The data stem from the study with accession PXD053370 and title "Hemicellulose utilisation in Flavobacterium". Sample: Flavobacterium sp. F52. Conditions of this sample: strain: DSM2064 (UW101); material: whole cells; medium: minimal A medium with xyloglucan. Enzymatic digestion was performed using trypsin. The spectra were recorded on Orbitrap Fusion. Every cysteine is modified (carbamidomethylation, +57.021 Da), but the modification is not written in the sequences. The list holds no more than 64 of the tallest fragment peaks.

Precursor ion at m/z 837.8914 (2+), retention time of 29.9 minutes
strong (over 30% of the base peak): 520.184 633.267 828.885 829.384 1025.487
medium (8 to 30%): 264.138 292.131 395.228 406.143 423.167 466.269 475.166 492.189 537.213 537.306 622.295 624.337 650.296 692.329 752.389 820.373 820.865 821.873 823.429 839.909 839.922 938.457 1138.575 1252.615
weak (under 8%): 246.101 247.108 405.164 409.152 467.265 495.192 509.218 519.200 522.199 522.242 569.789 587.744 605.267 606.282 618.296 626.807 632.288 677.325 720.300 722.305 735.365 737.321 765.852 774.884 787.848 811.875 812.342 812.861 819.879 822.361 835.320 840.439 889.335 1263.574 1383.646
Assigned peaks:
m/z 395.228: y(3) +FTK
m/z 466.269: y(4) +A
m/z 537.306: y(5) +A
m/z 624.337: y(6) +S
m/z 752.389: y(7) +Q
m/z 823.429: y(8) +A
m/z 938.457: y(9) +D
m/z 1025.487: y(10) +S
m/z 1138.575: y(11) +L
m/z 569.789: y(11)++
m/z 1252.615: y(12) +N
m/z 626.807: y(12)++
m/z 1383.646: y(13) +M
m/z 692.329: y(13)++
m/z 292.131: b(2) +QY
m/z 423.167: b(3) +M
m/z 537.213: b(4) +N
m/z 650.296: b(5) +L
m/z 737.321: b(6) +S
m/z 735.365: y(7)-NH3
m/z 618.296: y(12)-NH3++
m/z 405.164: b(3)-H2O
m/z 406.143: b(3)-NH3
m/z 519.200: b(4)-H2O
m/z 520.184: b(4)-NH3
m/z 632.288: b(5)-H2O
m/z 633.267: b(5)-NH3
m/z 720.300: b(6)-NH3
m/z 835.320: b(7)-NH3
m/z 264.138: a(2)
m/z 509.218: a(4)
m/z 828.885: prec-H2O++
m/z 829.384: prec-NH3++
m/z 409.152: int. YMN
Best hit: QYMNLSDAQSAAFTK
Est. probability: 99%
Molecular formula: C72H111N19O25S | Theoretical neutral mass: 1673.7719 Da | Mass error: -2.2 ppm | Intensity explained: 77% | Residues whose order the peaks leave open: Q1-Y2, F13-K15